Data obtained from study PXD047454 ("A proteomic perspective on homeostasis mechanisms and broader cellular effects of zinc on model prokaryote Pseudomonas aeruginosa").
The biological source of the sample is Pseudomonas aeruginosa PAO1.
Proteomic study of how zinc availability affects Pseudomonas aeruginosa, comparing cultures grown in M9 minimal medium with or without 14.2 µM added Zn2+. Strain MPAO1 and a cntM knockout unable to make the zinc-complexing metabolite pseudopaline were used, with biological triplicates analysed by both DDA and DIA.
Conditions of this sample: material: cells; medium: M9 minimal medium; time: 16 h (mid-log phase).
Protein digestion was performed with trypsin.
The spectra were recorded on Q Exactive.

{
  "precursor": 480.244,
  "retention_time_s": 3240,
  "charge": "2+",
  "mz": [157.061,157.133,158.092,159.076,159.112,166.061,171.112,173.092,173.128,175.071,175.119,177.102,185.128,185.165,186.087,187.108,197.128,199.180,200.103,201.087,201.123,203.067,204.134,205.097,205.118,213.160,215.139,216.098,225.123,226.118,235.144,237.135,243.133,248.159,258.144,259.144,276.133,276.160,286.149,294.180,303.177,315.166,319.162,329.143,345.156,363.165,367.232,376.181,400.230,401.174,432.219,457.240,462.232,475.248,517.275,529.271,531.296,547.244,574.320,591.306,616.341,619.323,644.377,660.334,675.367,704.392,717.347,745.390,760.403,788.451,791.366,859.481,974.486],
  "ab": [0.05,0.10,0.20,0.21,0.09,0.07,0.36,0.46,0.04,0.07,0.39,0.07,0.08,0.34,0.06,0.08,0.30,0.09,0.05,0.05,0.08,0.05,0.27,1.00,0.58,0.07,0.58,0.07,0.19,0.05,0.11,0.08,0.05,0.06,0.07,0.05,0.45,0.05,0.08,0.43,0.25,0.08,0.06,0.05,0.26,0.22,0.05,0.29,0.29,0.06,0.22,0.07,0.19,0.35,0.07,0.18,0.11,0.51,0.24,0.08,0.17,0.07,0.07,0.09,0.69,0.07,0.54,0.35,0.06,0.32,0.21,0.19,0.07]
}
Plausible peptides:
- ELGLDEQR - almost certain
PTMs: none
Chemical formula: C39H66N12O16
Calculated monoisotopic mass: 958.4720 Da
Bond coverage: 6 of 7
Order not fixed by the main ion series: E1-L2
Labelled peaks: 158.092 [y1-NH3]; 175.119 [y1]; 215.139 [a2]; 225.123 [b2-H2O]; 243.133 [b2]; 286.149 [y2-NH3]; 303.177 [y2]; 432.219 [y3]; 547.244 [y4]; 660.334 [y5]; 717.347 [y6]